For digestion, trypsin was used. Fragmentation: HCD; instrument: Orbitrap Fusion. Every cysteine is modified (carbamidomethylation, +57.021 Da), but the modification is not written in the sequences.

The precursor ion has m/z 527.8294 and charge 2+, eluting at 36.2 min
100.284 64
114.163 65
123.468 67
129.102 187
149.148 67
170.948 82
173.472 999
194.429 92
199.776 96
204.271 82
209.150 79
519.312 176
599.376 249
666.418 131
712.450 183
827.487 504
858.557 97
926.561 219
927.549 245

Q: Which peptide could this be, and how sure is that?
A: KVDLPLIEK (confident, 99%)

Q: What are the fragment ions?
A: 129.102 y1-H2O, 519.312 parent-NH3²⁺, 599.376 y5, 666.418 b6, 827.487 y7, 926.561 y8

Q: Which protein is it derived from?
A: V-type ATPase V1 subunit E (vma4, B6JV12), residues 138 to 146.

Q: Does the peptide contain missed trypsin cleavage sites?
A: 1 missed: after K1.

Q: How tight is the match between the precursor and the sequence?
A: The expected m/z is 527.8290, making the error +0.8 ppm.

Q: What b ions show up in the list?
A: b6.